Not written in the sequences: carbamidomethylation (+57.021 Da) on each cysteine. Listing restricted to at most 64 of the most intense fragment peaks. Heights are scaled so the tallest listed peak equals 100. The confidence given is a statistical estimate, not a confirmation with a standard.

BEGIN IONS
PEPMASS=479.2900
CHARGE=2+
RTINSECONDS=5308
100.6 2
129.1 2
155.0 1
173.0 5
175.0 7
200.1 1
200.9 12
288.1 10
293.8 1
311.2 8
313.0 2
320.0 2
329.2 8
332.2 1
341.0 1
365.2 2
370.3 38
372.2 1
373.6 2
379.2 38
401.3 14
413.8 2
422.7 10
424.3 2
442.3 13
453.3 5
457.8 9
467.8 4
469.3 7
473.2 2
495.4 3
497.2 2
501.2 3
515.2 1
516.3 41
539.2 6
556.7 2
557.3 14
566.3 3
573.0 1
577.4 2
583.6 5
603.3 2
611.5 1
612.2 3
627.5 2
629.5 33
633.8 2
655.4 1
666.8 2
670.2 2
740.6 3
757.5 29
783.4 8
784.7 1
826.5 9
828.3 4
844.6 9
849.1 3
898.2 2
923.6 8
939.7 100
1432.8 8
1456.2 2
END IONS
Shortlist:
#1 ISQLDILR, firm
Modifications: none
Theoretical neutral mass: 956.5655 Da
Explained intensity: 60%
Cleavages seen: 7 of 7
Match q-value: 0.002
From protein: CBS domain-containing protein (dnm_014110, A0A975BH42)
Location: 63-70
Species: Desulfonema magnum
Peak identities: 175.0 (y1), 288.1 (y2), 401.3 (y3), 516.3 (y4), 629.5 (y5), 757.5 (y6), 379.2 (y6^2), 844.6 (y7), 422.7 (y7^2), 200.9 (b2), 329.2 (b3), 442.3 (b4), 557.3 (b5), 670.2 (b6), 783.4 (b7), 740.6 (y6-NH3), 370.3 (y6-H2O^2), 826.5 (y7-H2O), 311.2 (b3-H2O), 539.2 (b5-H2O), 173.0 (a2)

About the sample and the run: The sample was taken from Desulfonema magnum str. Montpellier. Conditions of this sample: material: cells; medium: p-cresol; extract: whole-cell lysate, in-solution tryptic digest (shotgun). Protease for the digest: trypsin. Which instrument? Bruker Daltonics amaZon series. MS2 resolution: low (0.5 m/z tolerance).